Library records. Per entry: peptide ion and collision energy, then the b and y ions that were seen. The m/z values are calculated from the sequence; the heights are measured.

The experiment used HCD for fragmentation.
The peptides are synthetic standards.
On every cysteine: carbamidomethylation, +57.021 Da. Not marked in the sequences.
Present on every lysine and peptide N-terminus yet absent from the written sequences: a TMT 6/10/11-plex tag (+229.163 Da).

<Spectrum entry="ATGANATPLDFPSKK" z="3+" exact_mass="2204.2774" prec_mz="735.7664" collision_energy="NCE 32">
<MZ>301.2073 376.2757 402.2550 459.3128 530.3136 532.8470 590.3605 644.3565 695.4290 715.3936 733.5336 745.9528 781.4713 816.4413 820.5657 838.4928 874.0114 902.5221 915.5117 917.6184 953.0460 1026.5781 1064.6869 1141.6051 1179.7137 1288.6735 1292.7979 1389.8506</MZ>
<intensity>7 5 4 23 6 100 5 13 31 16 2 5 2 32 4 3 1 3 2 24 6 14 8 30 6 4 2 11</intensity>
<label>"b1" "y1" "b2" "y4 2+" "b4" "y5 2+" "y6 2+" "b5" "y8 2+" "b6" "y2" "y9 2+" "y10 2+" "b7" "y3" "y11 2+" "y12 2+" "y13 2+" "b14 2+" "y4" "y14 2+" "b9" "y5" "b10" "y6" "b11" "y7" "y8"</label>
</Spectrum>

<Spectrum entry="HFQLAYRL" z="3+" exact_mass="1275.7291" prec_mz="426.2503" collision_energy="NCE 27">
<MZ>132.1019 184.1182 257.6524 261.6554 288.2030 318.1974 321.6817 367.2291 378.2237 382.2267 413.7423 451.2664 455.7609 514.2975 522.3035 635.3875 642.3561 755.4402 763.4461 910.5145</MZ>
<intensity>2 9 8 3 4 2 83 100 14 2 4 30 1 46 96 76 24 1 13 1</intensity>
<label>"y1" "b1 2+" "b2 2+" "y4 2+" "y2" "y5 2+" "b3 2+" "b1" "b4 2+" "y6 2+" "b5 2+" "y3" "y7 2+" "b2" "y4" "y5" "b3" "b4" "y6" "y7"</label>
</Spectrum>

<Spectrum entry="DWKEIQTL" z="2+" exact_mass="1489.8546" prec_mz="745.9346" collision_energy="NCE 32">
<MZ>132.1019 233.1496 345.1971 361.2082 509.2921 531.2765 565.8342 629.8635 680.3873 888.5344 960.5927 1017.5770 1130.6610 1146.6720 1258.7196</MZ>
<intensity>3 4 30 2 54 4 54 100 48 2 4 8 6 11 2</intensity>
<label>"y1" "y2" "b1" "y3" "b4 2+" "b2" "b5 2+" "b6 2+" "b7 2+" "b3" "y6" "b4" "b5" "y7" "b6"</label>
</Spectrum>

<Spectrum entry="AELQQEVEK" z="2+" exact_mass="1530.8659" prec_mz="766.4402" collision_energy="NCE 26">
<MZ>301.2073 376.2757 430.2499 431.2476 505.3183 543.3340 604.3867 671.3926 733.4293 799.4511 861.4879 928.4937 989.5465 1027.5621 1102.6306 1156.6047 1231.6731</MZ>
<intensity>46 100 94 8 61 61 66 66 42 44 62 71 53 43 69 75 41</intensity>
<label>"b1" "y1" "b2" "y5 2+" "y2" "b3" "y3" "b4" "y4" "b5" "y5" "b6" "y6" "b7" "y7" "b8" "y8"</label>
</Spectrum>

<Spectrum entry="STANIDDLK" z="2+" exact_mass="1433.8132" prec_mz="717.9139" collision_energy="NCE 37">
<MZ>317.2022 376.2757 418.2499 489.2870 489.3598 603.3300 604.3867 716.4140 719.4137 831.4410 946.4679 1017.5778 1059.5520 1118.6255</MZ>
<intensity>38 52 29 22 100 38 35 15 23 26 39 7 7 7</intensity>
<label>"b1" "y1" "b2" "b3" "y2" "b4" "y3" "b5" "y4" "b6" "b7" "y7" "b8" "y8"</label>
</Spectrum>